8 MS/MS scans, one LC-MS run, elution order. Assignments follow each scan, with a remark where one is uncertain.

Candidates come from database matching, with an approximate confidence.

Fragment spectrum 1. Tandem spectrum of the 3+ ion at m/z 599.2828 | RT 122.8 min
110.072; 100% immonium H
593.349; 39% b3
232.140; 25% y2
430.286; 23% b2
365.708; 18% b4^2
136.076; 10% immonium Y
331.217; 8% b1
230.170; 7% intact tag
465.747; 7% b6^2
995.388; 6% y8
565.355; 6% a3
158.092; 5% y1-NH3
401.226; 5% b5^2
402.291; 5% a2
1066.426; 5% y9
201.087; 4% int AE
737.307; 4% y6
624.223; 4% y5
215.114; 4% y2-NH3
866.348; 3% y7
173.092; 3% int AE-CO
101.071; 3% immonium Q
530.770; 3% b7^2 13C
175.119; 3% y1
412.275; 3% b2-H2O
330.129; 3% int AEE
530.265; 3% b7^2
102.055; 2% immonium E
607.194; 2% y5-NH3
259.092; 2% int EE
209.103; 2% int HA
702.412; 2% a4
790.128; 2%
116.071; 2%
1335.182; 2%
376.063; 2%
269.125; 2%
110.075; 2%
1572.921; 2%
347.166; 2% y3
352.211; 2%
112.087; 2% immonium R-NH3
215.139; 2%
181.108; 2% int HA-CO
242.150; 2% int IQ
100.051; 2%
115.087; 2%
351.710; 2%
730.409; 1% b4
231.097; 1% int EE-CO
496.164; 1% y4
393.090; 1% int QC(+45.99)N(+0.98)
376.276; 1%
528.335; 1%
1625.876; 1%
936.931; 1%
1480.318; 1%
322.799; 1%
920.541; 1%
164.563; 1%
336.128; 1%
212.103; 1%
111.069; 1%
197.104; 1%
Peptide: (+229.16)-TVYHAEEIQC(+45.99)N(+0.98)GR, 0.99
Mass error: +1.9 ppm
Cleavages seen: 12 of 12

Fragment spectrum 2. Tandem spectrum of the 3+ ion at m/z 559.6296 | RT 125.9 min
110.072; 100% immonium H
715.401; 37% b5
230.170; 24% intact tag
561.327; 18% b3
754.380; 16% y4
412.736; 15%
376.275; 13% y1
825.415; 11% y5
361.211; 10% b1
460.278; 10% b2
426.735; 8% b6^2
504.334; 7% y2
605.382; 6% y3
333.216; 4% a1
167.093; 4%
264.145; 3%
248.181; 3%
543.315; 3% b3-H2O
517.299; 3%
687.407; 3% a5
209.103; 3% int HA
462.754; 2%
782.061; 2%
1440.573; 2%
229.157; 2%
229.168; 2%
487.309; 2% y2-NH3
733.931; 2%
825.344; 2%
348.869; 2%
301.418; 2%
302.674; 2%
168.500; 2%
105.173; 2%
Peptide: (+229.16)-MVTPGHAC(+45.99)TQK(+229.16), 0.99
Mass error: +3.3 ppm
Cleavages seen: 9 of 10

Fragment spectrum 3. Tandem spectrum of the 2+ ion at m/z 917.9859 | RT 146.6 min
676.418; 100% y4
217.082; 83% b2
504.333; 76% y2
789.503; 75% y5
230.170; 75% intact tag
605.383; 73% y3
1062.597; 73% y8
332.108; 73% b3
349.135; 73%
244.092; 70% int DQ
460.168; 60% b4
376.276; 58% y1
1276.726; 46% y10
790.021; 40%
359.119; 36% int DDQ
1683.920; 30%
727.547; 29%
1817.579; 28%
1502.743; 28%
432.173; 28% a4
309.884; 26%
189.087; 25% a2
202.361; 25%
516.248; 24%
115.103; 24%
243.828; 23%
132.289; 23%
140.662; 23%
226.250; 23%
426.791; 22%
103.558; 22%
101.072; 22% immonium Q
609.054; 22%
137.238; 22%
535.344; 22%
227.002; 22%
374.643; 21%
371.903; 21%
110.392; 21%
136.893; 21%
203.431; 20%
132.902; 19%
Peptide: TDDQVTIDSALATQK(+229.16), 0.99
Mass error: +2.7 ppm
Cleavages seen: 10 of 14

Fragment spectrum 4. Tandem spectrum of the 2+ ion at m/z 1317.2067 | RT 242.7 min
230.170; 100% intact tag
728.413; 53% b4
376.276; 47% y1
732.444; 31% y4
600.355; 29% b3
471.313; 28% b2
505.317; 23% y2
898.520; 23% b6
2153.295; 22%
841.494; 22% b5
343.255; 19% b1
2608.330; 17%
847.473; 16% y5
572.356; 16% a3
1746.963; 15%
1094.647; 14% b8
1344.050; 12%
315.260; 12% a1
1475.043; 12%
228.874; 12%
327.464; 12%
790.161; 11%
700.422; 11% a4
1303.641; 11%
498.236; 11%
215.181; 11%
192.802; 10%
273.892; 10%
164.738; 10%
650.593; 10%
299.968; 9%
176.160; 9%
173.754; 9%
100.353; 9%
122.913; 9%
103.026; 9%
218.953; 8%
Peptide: (+229.16)-LQEQLGPVTQEFWDNLEK(+229.16) selected as M+1, 0.98
Cleavages seen: 11 of 17

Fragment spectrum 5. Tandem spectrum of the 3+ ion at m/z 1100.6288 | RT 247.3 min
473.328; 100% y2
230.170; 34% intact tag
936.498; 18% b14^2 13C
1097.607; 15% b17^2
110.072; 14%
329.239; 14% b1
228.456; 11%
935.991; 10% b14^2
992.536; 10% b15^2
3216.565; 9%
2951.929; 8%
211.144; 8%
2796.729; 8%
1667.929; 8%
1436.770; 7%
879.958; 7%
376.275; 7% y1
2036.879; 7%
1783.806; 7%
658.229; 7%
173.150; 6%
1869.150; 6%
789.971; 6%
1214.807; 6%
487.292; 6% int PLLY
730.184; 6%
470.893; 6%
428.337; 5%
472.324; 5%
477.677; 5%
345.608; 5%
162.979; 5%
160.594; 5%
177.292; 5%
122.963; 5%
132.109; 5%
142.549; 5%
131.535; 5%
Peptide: (+229.16)-VVSLDENFRPQNELIPLLYIQDPK(+229.16) selected as M+1, 0.85 or something unlisted, 0.15
Cleavages seen: 6 of 23

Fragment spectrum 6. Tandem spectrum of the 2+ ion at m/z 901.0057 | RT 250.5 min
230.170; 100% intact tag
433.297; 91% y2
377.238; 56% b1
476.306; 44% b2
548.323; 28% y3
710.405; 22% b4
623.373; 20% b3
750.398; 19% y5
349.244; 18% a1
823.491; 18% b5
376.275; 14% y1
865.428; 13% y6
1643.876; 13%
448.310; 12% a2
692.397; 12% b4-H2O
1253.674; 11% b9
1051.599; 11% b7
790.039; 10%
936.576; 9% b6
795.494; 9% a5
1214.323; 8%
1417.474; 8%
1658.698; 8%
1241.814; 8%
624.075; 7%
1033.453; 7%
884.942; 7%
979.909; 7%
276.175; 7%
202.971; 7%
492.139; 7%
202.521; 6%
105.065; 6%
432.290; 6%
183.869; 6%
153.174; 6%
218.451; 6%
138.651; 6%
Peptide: (+229.16)-FVFSLLDAMN(+0.98)GK(+229.16), 0.99
Mass error: +3.9 ppm
Cleavages seen: 10 of 11

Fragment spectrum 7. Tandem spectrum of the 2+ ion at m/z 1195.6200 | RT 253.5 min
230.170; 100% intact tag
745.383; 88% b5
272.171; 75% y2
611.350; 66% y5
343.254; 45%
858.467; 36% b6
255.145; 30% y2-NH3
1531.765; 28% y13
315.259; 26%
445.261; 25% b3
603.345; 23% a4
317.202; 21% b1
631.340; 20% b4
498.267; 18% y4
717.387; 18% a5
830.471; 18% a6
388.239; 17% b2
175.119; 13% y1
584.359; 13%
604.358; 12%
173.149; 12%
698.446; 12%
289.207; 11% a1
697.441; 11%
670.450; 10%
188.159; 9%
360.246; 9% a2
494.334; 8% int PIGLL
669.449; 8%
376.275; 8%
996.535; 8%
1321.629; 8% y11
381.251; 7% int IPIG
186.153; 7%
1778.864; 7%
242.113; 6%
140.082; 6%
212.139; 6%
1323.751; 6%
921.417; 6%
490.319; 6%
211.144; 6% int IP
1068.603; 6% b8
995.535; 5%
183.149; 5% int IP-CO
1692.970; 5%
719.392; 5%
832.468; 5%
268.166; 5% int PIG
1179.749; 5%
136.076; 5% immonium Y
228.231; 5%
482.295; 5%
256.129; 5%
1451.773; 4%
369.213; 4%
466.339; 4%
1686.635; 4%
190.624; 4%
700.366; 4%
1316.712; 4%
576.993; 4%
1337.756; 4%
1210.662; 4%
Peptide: (+229.16)-SAGWNIPIGLLYC(+45.99)DLPEPR selected as M+1, 0.99
Cleavages seen: 11 of 18

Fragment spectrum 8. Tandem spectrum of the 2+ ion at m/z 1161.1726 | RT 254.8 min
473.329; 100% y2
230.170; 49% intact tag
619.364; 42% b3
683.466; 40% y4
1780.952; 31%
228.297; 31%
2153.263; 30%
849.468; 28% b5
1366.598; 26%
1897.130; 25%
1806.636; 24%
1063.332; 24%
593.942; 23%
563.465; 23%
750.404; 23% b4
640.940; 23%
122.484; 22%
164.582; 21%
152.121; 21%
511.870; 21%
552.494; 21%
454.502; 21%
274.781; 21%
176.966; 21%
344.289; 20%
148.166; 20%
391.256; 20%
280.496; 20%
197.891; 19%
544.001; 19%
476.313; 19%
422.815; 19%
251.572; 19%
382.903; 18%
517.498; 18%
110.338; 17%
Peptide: (+229.16)-LFEMVLGSAPYSIPLPK(+229.16) selected as M+1, 0.80 or something unlisted, 0.20

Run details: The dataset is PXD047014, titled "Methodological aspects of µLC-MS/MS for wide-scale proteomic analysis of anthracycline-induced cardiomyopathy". The sample analysed here came from Oryctolagus cuniculus. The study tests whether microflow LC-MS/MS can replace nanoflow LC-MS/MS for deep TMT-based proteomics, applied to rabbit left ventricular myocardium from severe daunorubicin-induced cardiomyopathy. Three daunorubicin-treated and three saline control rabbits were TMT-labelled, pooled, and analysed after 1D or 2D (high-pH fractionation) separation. LV myocardium lysed in SDC/urea, TCEP/MMTS, acetone precipitation, Lys-C/trypsin digestion, TMT 10-plex labelling and pooling, high-pH reversed-phase fractionation, microflow (HALO C18, 1 mm) or nanoflow LC on Q Exactive Plus, positive mode MS2. Sample conditions: strain: New Zealand White; material: left ventricular myocardium; tmt channels: daunorubicin-treated and saline control, 3 animals each. The proteins underwent trypsin digestion. The fragmentation method was HCD.